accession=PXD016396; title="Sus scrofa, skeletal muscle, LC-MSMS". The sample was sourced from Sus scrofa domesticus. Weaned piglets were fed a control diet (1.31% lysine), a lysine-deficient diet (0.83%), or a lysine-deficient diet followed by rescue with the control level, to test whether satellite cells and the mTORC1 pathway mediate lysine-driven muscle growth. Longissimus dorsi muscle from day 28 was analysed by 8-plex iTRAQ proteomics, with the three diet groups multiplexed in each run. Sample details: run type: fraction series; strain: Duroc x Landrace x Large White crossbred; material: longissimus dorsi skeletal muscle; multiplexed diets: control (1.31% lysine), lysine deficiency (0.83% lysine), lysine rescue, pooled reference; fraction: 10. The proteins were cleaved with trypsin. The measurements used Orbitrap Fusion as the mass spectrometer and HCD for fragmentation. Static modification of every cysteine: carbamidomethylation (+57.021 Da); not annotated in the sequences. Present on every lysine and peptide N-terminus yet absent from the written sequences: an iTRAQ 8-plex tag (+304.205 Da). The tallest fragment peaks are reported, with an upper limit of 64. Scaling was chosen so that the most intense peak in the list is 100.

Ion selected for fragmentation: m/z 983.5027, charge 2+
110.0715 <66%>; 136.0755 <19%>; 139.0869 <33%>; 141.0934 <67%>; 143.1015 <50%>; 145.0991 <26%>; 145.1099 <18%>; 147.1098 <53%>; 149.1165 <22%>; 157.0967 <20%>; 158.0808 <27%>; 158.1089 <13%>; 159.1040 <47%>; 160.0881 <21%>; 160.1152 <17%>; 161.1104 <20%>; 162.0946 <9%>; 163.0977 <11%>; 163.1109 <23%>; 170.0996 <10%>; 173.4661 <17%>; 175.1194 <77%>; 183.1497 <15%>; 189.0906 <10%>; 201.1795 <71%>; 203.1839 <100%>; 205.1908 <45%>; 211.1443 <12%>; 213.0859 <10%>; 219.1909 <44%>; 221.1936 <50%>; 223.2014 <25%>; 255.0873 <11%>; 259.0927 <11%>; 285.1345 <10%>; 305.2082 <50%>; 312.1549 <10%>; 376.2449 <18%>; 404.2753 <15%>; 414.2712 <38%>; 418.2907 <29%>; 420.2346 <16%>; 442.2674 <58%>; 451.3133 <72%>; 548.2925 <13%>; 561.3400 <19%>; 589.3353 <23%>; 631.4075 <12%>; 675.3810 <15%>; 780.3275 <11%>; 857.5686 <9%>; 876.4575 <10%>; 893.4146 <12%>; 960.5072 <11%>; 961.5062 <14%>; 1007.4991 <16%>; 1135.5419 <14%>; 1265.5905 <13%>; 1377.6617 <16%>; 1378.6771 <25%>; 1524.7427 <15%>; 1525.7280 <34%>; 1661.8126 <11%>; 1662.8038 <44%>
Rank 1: HFLEELLTTQCDR
Certainty: 0.99
Other contenders: none
Intensity explained: 22% | Backbone bonds with an ion: 7 of 12 | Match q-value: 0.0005 | Measured neutral mass: 1964.991 Da | Stretches of unproven order: L3-E4, T8-D12
Peaks accounted for: y1 175.1194, y6 780.3275, y7 893.4146, y9 1135.5419, y11 1377.6617, y12 1524.7427, b1 442.2674, b2 589.3353, b5 960.5072, a1 414.2712, a2 561.3400, immonium H 110.0715, y11 isotope 1378.6771